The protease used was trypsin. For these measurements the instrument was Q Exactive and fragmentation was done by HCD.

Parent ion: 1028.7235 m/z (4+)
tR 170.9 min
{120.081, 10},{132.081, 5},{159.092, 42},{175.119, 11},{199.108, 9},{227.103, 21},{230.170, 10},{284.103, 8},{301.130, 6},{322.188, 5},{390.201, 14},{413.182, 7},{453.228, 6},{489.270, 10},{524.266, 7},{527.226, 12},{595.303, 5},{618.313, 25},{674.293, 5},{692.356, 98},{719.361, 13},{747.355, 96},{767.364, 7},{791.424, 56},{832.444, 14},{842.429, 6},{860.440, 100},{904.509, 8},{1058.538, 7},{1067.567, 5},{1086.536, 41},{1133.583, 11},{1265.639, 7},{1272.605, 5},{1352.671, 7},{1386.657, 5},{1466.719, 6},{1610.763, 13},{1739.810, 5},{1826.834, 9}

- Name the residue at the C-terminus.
  Arginine, i.e. R.

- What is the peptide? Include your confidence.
  [+229.1629]-C[+57.0215]VEELPEWNFDGSSTLQSEGSNSDM[+15.9949]YLVPAAMFR
Probability correct: 0.99

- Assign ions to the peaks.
  175.12: y1, 322.19: y2, 453.23: y3, 524.27: y4, 595.30: y5, 692.36: y6, 791.42: y7, 904.51: y8, 1067.57: y9, 390.20: b1, 489.27: b2, 618.31: b3, 747.36: b4, 860.44: b5, 1086.54: b7, 1272.61: b8, 1386.66: b9, 1265.64: y11-CH4SO, 1352.67: y12-CH4SO, 1466.72: y13-CH4SO, 1610.76: y15-CH4SO, 1739.81: y16-CH4SO, 1826.83: y17-CH4SO, 842.43: b5-H2O, 719.36: a4, 832.44: a5, 1058.54: a7, 199.11: internal-PE-CO, 227.10: internal-PE, 301.13: internal-WN, 413.18: internal-PEW, 527.23: internal-PEWN, 674.29: internal-PEWNF, 120.08: immonium F, 159.09: immonium W, 230.17: cleaved tag

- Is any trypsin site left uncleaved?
  No.

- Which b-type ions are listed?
  b1, b2, b3, b4, b5, b7, b8 and b9.